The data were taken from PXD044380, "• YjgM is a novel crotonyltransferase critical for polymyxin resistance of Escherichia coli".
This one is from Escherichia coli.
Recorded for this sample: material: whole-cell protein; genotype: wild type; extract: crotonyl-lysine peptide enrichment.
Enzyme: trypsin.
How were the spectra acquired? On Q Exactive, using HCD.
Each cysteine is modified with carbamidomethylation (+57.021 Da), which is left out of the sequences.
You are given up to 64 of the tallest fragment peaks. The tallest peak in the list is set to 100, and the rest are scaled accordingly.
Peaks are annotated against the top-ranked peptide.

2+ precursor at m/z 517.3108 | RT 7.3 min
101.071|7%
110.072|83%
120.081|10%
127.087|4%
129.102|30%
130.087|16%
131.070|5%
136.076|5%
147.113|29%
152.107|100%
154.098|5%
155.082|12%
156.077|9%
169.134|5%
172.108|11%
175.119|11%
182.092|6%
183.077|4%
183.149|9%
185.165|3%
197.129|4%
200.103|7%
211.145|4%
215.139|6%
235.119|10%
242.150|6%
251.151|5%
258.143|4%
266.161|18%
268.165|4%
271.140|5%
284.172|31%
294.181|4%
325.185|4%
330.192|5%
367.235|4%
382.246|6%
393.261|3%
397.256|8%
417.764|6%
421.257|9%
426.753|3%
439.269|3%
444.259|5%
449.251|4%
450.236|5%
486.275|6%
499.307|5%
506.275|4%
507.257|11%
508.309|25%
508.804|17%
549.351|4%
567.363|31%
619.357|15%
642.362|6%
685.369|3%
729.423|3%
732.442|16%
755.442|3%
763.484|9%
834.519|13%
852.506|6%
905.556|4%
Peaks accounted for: y1 147.113; y2 284.172; y3 397.256; y5 567.363; y6 763.484; y6^2 382.246; y7 834.519; y7^2 417.764; y8 905.556; b2 200.103; b3 271.140; b8^2 444.259; y1-18 129.102; y1-17 130.087; y2-18 266.161; b2-18 182.092; b2-17 183.077; b4-18 449.251; b4-17 450.236; b5-18 506.275; b5-17 507.257; b6-18 619.357; b7-18 732.442; a1 101.071; a2 172.108; p-18^2 508.309; int IH 251.151; int AK(cr) 268.165; int AK(cr)G 325.185; int K(cr)GL 367.235; int GLIH 421.257; imm H 110.072
Sequences that fit:
  QAAK(cr)GLIHK (0.99)
Modified residues: crotonylation on K4; Explained intensity: 61%; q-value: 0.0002; Protein's organism: Escherichia coli